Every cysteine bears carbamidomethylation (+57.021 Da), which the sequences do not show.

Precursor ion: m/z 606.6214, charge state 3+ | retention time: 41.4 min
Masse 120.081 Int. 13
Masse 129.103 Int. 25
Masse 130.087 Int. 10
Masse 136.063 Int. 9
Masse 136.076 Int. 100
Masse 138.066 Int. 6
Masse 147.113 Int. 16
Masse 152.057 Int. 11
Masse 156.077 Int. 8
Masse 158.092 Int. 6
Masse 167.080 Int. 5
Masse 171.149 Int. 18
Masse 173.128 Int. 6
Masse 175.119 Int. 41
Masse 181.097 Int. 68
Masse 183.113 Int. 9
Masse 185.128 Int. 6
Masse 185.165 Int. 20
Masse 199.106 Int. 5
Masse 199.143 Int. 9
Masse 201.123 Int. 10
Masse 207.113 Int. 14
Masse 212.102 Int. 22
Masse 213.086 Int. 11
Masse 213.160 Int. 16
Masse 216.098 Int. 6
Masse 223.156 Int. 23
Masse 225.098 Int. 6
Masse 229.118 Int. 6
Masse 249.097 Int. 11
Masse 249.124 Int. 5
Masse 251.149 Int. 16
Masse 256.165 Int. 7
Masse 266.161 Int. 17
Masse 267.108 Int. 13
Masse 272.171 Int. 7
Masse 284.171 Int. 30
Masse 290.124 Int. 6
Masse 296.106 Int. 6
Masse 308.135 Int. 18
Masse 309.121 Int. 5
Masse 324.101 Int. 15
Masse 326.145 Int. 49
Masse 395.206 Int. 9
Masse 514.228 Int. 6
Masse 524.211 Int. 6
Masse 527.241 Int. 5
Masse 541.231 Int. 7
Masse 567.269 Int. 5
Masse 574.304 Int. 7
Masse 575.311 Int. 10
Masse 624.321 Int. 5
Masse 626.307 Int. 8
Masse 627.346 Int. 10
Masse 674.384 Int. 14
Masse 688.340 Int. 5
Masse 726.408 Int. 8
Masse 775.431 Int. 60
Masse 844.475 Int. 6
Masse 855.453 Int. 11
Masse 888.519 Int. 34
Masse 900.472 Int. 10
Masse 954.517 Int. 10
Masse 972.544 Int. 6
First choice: YCPNNSQVEVTIEHK
Chance of being right: 0.99
Calculated mass: 1816.8414 Da
Mass error: +0.5 ppm
Species: Proteus mirabilis
Residues the ladder does not order: Y1-C2, P3-Q7, T11-I12
Fragment assignments: y1-H2O+ 129.10 | y1-NH3+ 130.09 | Y immonium 136.08 | y1+ 147.11 | y3++ 207.11 | y2-H2O+ 266.16 | y2+ 284.17 | a2+ 296.11 | b2+ 324.10 | int. PNN 326.15 | y3-H2O+ 395.21 | int. PNNSQ 541.23 | y5+ 627.35 | y6+ 726.41 | y7+ 855.45 | y8+ 954.52

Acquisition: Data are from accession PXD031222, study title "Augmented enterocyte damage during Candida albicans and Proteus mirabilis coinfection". Organisms in this study: Candida albicans and Proteus mirabilis HI4320. Sample details: strain: HI4320; medium: KBM cell culture medium; treatment: none (unconditioned medium); time: 5 h. The proteins were cleaved with trypsin. Measured on Q Exactive HF.